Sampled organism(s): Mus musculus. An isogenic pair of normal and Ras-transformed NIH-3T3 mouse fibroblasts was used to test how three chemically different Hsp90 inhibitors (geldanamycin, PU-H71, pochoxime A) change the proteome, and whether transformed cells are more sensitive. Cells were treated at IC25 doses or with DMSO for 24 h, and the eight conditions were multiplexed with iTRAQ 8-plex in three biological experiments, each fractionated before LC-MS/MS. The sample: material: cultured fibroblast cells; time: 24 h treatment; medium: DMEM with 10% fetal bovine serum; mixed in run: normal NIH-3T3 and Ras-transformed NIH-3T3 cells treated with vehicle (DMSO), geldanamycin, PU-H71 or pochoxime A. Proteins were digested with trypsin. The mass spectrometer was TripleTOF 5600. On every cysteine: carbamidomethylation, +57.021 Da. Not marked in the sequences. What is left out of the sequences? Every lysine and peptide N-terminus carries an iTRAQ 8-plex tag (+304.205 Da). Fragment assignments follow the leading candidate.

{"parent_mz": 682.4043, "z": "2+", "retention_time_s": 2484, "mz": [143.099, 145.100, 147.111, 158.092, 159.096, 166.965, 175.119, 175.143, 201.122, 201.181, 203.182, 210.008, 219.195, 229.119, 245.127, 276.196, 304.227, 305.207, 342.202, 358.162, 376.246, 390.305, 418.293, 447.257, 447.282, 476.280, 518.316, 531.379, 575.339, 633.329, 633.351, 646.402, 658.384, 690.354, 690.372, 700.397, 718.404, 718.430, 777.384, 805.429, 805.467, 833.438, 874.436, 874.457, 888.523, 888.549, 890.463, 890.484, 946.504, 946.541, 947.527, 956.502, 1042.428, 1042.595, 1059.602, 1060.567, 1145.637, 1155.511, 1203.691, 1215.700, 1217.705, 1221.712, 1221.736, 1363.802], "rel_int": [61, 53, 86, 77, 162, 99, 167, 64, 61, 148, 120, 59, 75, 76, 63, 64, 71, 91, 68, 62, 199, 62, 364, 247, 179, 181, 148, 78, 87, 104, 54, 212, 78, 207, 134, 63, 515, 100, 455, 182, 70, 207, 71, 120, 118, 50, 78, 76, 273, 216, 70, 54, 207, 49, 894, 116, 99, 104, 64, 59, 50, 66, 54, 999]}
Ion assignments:
m/z 175.119: y1+
m/z 476.280: y4+
m/z 718.404: y6+
m/z 833.438: y7+
m/z 946.504: y8+
m/z 418.293: b1+
m/z 531.379: b2+
m/z 646.402: b3+
m/z 888.523: b5+
m/z 158.092: y1-NH3+
m/z 245.127: y2-NH3+
m/z 700.397: y6-H2O+
m/z 390.305: a1+
m/z 1363.802: precursor+
m/z 342.202: internal-LDL
Best match: LLDLELTSR (confident)
PTMs: only the fixed ones
Explained intensity: 36%
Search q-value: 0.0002
Precursor neutral mass: 1362.794 Da
Residues the ladder does not order: L4-E5, L6-S8